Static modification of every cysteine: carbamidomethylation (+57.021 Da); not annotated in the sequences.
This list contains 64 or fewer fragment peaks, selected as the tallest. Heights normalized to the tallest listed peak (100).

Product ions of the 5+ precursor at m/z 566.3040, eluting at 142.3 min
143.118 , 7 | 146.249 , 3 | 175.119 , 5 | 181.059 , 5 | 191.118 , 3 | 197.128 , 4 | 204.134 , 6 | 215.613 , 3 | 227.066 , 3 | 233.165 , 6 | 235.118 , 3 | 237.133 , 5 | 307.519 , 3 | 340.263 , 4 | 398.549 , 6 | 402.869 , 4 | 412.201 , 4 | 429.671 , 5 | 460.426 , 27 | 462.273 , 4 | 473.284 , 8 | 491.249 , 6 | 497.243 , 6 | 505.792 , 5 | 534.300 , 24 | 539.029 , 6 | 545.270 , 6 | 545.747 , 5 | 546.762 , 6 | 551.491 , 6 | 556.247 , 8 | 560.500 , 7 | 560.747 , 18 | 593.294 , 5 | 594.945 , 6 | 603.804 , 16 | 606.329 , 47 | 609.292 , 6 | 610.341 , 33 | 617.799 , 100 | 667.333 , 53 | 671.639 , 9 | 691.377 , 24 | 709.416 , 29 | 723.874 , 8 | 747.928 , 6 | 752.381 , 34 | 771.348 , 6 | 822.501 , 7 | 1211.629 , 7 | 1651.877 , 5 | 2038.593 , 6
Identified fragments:
175.119	y1+
237.133	int HV
412.201	b11+++
462.273	y8++
473.284	y4+
505.792	y9++
534.300	y10++
606.329	y12++
609.292	b11-NH3++
610.341	y5+
617.799	b11++
667.333	b12++
691.377	y14++
709.416	y6+
723.874	b13++
747.928	y15++
752.381	b14++
822.501	y7+
1211.629	y12+
Putative peptide: AAVEN[Deamidated]HVRNNQVLGIGSGSTIVHAVQR (35%) or AAVENHVRN[Deamidated]NQVLGIGSGSTIVHAVQR (30%) or AAVENHVRNN[Deamidated]QVLGIGSGSTIVHAVQR (15%) or AAVENHVRNNQ[Deamidated]VLGIGSGSTIVHAVQR (15%)
Too few site-determining ions to place the modification firmly.

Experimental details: The sample was sourced from Homo sapiens. Cleaved with trypsin. Tandem mass spectra were obtained by HCD.